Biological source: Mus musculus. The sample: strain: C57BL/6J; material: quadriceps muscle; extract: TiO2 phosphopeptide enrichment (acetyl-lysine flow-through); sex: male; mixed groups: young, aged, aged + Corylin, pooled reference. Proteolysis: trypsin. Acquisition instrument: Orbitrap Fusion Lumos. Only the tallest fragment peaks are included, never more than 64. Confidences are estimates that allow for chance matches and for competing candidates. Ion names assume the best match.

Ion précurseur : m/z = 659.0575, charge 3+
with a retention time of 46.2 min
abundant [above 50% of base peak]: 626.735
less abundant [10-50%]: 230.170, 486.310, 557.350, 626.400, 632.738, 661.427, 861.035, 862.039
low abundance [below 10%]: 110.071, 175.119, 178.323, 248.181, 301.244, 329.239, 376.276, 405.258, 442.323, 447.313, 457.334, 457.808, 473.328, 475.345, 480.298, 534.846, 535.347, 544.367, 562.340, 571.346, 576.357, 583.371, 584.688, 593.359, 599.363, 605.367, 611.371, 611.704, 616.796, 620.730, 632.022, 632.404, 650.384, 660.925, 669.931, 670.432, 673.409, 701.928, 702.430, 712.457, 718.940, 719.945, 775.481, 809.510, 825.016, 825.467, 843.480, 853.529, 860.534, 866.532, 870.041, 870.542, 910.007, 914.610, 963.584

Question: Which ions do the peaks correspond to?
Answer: whole tag (230.170), a1 (301.244), b1 (329.239), y1 (376.276), y6-H3PO4++ (405.258), b2 (442.323), y2-H2O (457.334), b4++ (457.808), y2 (475.345), b6++ (534.846), b6++ isotope (535.347), y3-H3PO4 (544.367), b3 (557.350), b7++ (583.371), prec-H3PO4+++ (626.400), y9-H3PO4++ (660.925), b10-H3PO4++ (701.928), b10-H3PO4++ isotope (702.430), y5-H3PO4 (712.457), y6-H3PO4 (809.510), y7-H3PO4 (866.532), b4 (914.610), y8-H3PO4 (963.584)

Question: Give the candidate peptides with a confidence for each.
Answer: (tmt)-VLDK(tmt)PGPPAS(ph)VK(tmt), confident